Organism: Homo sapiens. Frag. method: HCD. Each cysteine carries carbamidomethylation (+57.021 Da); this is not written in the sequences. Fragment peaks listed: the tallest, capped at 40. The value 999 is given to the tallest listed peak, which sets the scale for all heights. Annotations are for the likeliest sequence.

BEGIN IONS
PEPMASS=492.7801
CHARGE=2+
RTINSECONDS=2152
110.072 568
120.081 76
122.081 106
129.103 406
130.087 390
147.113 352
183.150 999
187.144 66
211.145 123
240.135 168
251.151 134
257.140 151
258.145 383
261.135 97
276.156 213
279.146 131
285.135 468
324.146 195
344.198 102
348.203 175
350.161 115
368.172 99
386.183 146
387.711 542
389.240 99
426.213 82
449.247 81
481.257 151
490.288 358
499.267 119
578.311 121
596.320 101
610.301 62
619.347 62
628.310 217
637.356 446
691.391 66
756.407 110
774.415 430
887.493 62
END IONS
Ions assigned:
110.07	imm(H)
120.08	imm(F)
129.10	y1-H2O
130.09	y1-NH3
147.11	y1
183.15	a2
211.15	b2
251.15	internal-IH
257.14	internal-HF-CO
258.15	y2-H2O
276.16	y2
285.14	internal-HF
348.20	b3
368.17	internal-HFT-H2O
386.18	internal-HFT
387.71	y6^2
389.24	y3
490.29	y4
499.27	internal-IHFT
578.31	b5-H2O
596.32	b5
619.35	y5-H2O
637.36	y5
691.39	b6-H2O
756.41	y6-H2O
774.42	y6
887.49	y7
Match: PIHFTIEK (99%)
Modified residues: none
Calculated monoisotopic mass: 983.5440 Da
Matched intensity: 82%
Source protein: Platelet endothelial cell adhesion molecule (PECAM1, P16284)
Protein's organism: Homo sapiens
Measured neutral mass: 983.546 Da
Order not fixed by the main ion series: none